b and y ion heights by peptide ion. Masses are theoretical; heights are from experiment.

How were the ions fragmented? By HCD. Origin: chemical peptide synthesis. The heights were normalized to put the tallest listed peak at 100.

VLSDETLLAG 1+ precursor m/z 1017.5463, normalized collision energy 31
> 213.16/44% (b2)
> 260.16/12% (y3)
> 300.19/17% (b3)
> 415.22/29% (b4)
> 544.26/32% (b5)
> 645.31/100% (b6)
> 758.39/81% (b7)
> 871.48/25% (b8)
> 942.51/8% (b9)

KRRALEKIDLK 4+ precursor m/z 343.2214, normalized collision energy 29
> 147.11/33% (y1)
> 221.16/3% (b3^2)
> 244.66/4% (y4^2)
> 256.67/3% (b4^2)
> 260.20/38% (y2)
> 294.86/3% (b7^3)
> 313.22/5% (b5^2)
> 332.55/12% (b8^3)
> 370.90/22% (b9^3)
> 375.22/36% (y3)
> 377.74/41% (b6^2)
> 408.59/4% (b10^3)
> 414.59/13% (y10^3)
> 441.79/100% (b7^2)
> 488.31/11% (y4)
> 498.33/6% (b8^2)
> 555.84/29% (b9^2)
> 616.40/2% (y5)

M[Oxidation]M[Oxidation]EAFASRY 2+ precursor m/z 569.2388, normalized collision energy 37
> 182.08/5% (y1)
> 295.08/27% (b2)
> 322.16/2% (y5^2)
> 338.18/5% (y2)
> 424.12/11% (b3)
> 425.21/19% (y3)
> 495.16/5% (b4)
> 495.72/2% (y8^2)
> 496.25/49% (y4)
> 643.32/75% (y5)
> 714.36/100% (y6)
> 843.40/82% (y7)
> 990.43/5% (y8)

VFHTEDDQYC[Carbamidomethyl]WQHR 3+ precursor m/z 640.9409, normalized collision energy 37
> 156.59/6% (y2^2)
> 175.12/65% (y1)
> 247.14/3% (b2)
> 312.18/49% (y2)
> 313.66/6% (y4^2)
> 384.20/36% (b3)
> 393.68/14% (y5^2)
> 422.68/6% (b7^2)
> 440.24/55% (y3)
> 485.25/7% (b4)
> 614.29/6% (b5)
> 626.32/98% (y4)
> 654.26/3% (y9^2)
> 729.32/10% (b6)
> 769.31/21% (y11^2)
> 786.35/100% (y5)
> 837.84/5% (y12^2)
> 844.35/21% (b7)
> 949.41/42% (y6)
> 972.41/16% (b8)
> 1077.47/9% (y7)
> 1192.50/6% (y8)
> 1307.52/6% (y9)
> 1436.56/6% (y10)

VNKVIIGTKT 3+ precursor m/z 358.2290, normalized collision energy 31
> 120.07/15% (y1)
> 214.12/15% (b2)
> 248.16/86% (y2)
> 342.21/91% (b3)
> 349.21/17% (y3)
> 406.23/100% (y4)
> 441.28/94% (b4)
> 519.31/40% (y5)
> 554.37/31% (b5)
> 632.40/20% (y6)
> 731.47/14% (y7)

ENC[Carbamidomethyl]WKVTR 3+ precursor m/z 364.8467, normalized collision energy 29
> 175.12/24% (y1)
> 188.12/2% (y3^2)
> 252.17/16% (y4^2)
> 276.17/63% (y2)
> 345.21/8% (y5^2)
> 375.24/100% (y3)
> 425.22/24% (y6^2)
> 482.25/6% (y7^2)
> 503.33/40% (y4)
> 689.41/13% (y5)

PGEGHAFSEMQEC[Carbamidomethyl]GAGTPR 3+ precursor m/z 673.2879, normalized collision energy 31
> 155.08/5% (b2)
> 175.12/7% (y1)
> 239.61/6% (b5^2)
> 272.17/26% (y2)
> 275.12/6% (b6^2)
> 284.12/3% (b3)
> 341.15/3% (b4)
> 348.66/6% (b7^2)
> 359.67/11% (y7^2)
> 373.22/6% (y3)
> 392.17/8% (b8^2)
> 430.24/43% (y4)
> 456.70/32% (b9^2)
> 478.20/19% (b5)
> 501.28/29% (y5)
> 522.22/16% (b10^2)
> 549.24/25% (b6)
> 558.30/100% (y6)
> 586.25/21% (b11^2)
> 650.77/12% (b12^2)
> 696.31/25% (b7)
> 718.33/98% (y7)
> 759.29/2% (b14^2)
> 783.34/8% (b8)
> 847.37/78% (y8)
> 912.38/55% (b9)
> 975.43/25% (y9)
> 1043.43/33% (b10)
> 1106.47/7% (y10)
> 1171.48/12% (b11)
> 1300.53/9% (b12)
> 1322.55/2% (y12)

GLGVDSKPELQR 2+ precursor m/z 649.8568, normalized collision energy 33
> 171.11/12% (b2)
> 175.12/10% (y1)
> 228.13/37% (b3)
> 303.18/4% (y2)
> 327.20/4% (b4)
> 329.18/1% (b7^2)
> 385.73/3% (y6^2)
> 416.26/9% (y3)
> 429.25/7% (y7^2)
> 442.23/4% (b5)
> 486.76/11% (y8^2)
> 529.26/3% (b6)
> 536.29/7% (y9^2)
> 545.30/3% (y4)
> 564.80/31% (y10^2)
> 621.35/5% (y11^2)
> 642.36/100% (y5)
> 657.36/3% (b7)
> 770.45/12% (y6)
> 857.48/28% (y7)
> 972.51/41% (y8)
> 1071.58/3% (y9)
> 1128.60/12% (y10)

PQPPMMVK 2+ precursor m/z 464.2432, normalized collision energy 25
> 147.11/3% (y1)
> 226.12/44% (b2)
> 246.18/1% (y2)
> 351.69/5% (y6^2)
> 605.31/4% (y5)
> 682.31/2% (b6)
> 702.37/100% (y6)
> 781.37/2% (b7)

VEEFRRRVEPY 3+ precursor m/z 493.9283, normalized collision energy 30
> 182.08/7% (y1)
> 229.12/20% (b2)
> 279.13/92% (y2)
> 410.23/9% (y6^2)
> 487.27/28% (b7^2)
> 536.80/19% (b8^2)
> 561.81/32% (y8^2)
> 601.33/100% (b9^2)
> 626.33/39% (y9^2)
> 661.33/7% (b5)
> 690.85/78% (y10^2)

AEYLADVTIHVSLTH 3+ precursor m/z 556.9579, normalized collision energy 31
> 156.08/70% (y1)
> 201.09/83% (b2)
> 257.12/15% (y2)
> 347.19/12% (y6^2)
> 364.15/37% (b3)
> 370.21/3% (y3)
> 403.73/5% (y7^2)
> 454.25/17% (y8^2)
> 457.24/24% (y4)
> 477.23/3% (b4)
> 503.79/24% (y9^2)
> 556.31/24% (y5)
> 561.30/34% (y10^2)
> 596.82/100% (y11^2)
> 653.36/44% (y12^2)
> 693.37/44% (y6)
> 706.87/1% (b13^2)
> 734.89/26% (y13^2)
> 757.40/1% (b14^2)
> 806.45/16% (y7)
> 907.50/28% (y8)
> 1006.57/8% (y9)
> 1121.59/9% (y10)
> 1192.63/12% (y11)
> 1305.72/1% (y12)

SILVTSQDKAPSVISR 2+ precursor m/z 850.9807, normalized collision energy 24
> 175.12/11% (y1)
> 201.12/33% (b2)
> 262.15/17% (y2)
> 314.21/90% (b3)
> 375.24/19% (y3)
> 413.28/37% (b4)
> 474.30/3% (y4)
> 514.32/21% (b5)
> 550.81/3% (y10^2)
> 561.34/5% (y5)
> 594.32/23% (y11^2)
> 601.36/4% (b6)
> 644.85/63% (y12^2)
> 658.39/100% (y6)
> 694.38/63% (y13^2)
> 729.43/71% (y7)
> 750.92/96% (y14^2)
> 807.46/5% (y15^2)
> 844.44/26% (b8)
> 857.52/63% (y8)
> 972.54/44% (b9)
> 1043.57/53% (b10)
> 1100.61/25% (y10)
> 1187.64/46% (y11)
> 1227.66/2% (b12)
> 1288.69/78% (y12)
> 1326.73/8% (b13)
> 1387.75/17% (y13)
> 1439.81/7% (b14)
> 1500.84/5% (y14)
> 1526.84/6% (b15)

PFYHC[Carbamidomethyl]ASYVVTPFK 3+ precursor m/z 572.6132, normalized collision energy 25
> 147.11/10% (y1)
> 245.13/12% (b2)
> 246.64/1% (y4^2)
> 273.13/7% (b4^2)
> 294.18/5% (y2)
> 296.18/2% (y5^2)
> 345.71/9% (y6^2)
> 353.14/36% (b5^2)
> 388.66/44% (b6^2)
> 391.23/64% (y3)
> 408.19/3% (b3)
> 427.24/7% (y7^2)
> 432.18/55% (b7^2)
> 492.28/53% (y4)
> 513.71/46% (b8^2)
> 545.25/11% (b4)
> 563.24/32% (b9^2)
> 586.29/7% (y10^2)
> 591.35/100% (y5)
> 612.78/10% (b10^2)
> 654.82/19% (y11^2)
> 663.30/7% (b11^2)
> 690.42/75% (y6)
> 705.28/4% (b5)
> 711.83/2% (b12^2)
> 736.36/30% (y12^2)
> 776.32/11% (b6)
> 809.89/39% (y13^2)
> 853.48/39% (y7)
> 863.35/37% (b7)
> 940.51/42% (y8)
> 1011.55/13% (y9)
> 1026.41/45% (b8)
> 1125.48/17% (b9)
> 1171.58/10% (y10)
> 1224.55/1% (b10)
> 1325.60/1% (b11)

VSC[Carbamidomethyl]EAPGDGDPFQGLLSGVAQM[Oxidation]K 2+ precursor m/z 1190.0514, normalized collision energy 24
> 294.15/5% (y2)
> 422.21/6% (y3)
> 476.18/4% (b4)
> 493.24/18% (y4)
> 547.22/27% (b5)
> 644.27/3% (b6)
> 649.33/11% (y6)
> 696.37/2% (y13^2)
> 736.37/20% (y7)
> 816.32/6% (b8)
> 849.45/15% (y8)
> 873.34/2% (b9)
> 916.95/100% (y18^2)
> 952.46/18% (y19^2)
> 962.53/2% (y9)
> 988.37/12% (b10)
> 1016.99/5% (y20^2)
> 1019.56/15% (y10)
> 1097.00/4% (y21^2)
> 1140.52/2% (y22^2)
> 1147.61/5% (y11)
> 1232.49/3% (b12)
> 1360.55/5% (b13)
> 1391.74/31% (y13)
> 1506.76/3% (y14)
> 1530.65/5% (b15)
> 1563.78/9% (y15)
> 1643.74/6% (b16)
> 1678.81/2% (y16)
> 1735.83/2% (y17)
> 1832.88/34% (y18)
> 1886.86/4% (b19)
> 1903.92/2% (y19)